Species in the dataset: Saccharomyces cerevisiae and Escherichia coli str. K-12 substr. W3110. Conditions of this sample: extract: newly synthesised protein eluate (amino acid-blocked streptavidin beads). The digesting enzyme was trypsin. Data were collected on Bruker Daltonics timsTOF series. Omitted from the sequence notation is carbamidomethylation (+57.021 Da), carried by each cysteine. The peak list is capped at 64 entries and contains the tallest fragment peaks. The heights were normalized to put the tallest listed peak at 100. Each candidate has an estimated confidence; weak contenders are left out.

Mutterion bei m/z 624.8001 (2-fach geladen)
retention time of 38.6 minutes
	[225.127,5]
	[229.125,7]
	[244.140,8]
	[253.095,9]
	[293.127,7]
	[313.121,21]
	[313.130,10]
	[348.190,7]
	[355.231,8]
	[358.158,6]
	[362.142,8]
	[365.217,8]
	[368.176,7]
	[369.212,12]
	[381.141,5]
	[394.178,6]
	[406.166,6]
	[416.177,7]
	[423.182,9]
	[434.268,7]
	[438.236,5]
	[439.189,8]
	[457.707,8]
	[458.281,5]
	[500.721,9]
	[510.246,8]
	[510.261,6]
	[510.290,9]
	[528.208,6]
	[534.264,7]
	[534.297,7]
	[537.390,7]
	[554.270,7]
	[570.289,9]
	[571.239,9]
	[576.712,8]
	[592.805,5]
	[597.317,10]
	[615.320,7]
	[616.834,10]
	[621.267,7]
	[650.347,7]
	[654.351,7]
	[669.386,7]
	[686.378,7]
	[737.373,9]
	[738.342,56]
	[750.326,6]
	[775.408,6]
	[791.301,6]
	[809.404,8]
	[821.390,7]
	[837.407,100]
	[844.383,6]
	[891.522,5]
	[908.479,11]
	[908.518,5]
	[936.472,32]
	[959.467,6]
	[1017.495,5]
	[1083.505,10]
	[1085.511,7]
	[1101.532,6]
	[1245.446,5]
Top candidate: VSDHALDVVM(+15.99)F
Est. probability: 98%
Alternatives: none
Modified residues: oxidation on M10 | Calculated monoisotopic mass: 1247.5856 Da | Mass error: +0.0 ppm | Bond coverage: 5 of 10 | Source protein: Uronate isomerase (uxaC, Q8XAI7) | Observed mass: 1247.586 Da | Termini: one end was not made by the enzyme
Ion assignments: b8 837.407, b7 738.342, b9 936.472, y2 313.121, a9 908.479, b10 1083.505, b4 439.189, y3-64 348.190, y3-18 394.178